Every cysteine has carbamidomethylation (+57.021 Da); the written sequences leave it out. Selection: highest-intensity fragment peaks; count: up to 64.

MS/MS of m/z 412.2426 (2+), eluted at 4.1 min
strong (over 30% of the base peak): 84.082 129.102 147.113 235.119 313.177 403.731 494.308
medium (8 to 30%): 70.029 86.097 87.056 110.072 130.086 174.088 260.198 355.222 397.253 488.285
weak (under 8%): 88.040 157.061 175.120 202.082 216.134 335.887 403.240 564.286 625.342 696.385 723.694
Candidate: NSKPHIK - high, 99%
PTMs: none | Monoisotopic mass: 822.4712 Da | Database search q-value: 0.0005 | Protein: Delta-aminolevulinic acid dehydratase (100120866, A0A7M7G5S9) | Position in protein: 430-436 | Taxon: Nasonia vitripennis | Neutral mass: 822.471 Da | Order not shown by the fragments: none
Fragment assignments: y1 at 147.113, y2 at 260.198, y3 at 397.253, y4 at 494.308, y6^2 at 355.222, b2 at 202.082, b5 at 564.286, y1-H2O at 129.102, y1-NH3 at 130.086, a1 at 87.056, a2 at 174.088, precursor-H2O^2 at 403.240, precursor-NH3^2 at 403.731, SK internal at 216.134, PH internal at 235.119, imm(K-NH3) at 84.082, imm(L/I) at 86.097, imm(H) at 110.072

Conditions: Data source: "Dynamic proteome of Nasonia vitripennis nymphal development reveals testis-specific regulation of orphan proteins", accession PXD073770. Sample organism: Nasonia vitripennis. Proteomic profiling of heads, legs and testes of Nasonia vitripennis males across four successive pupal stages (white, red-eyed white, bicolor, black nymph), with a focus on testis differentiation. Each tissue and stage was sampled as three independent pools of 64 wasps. The peptides come from proteins digested with trypsin. Note that the instrument was Q Exactive HF.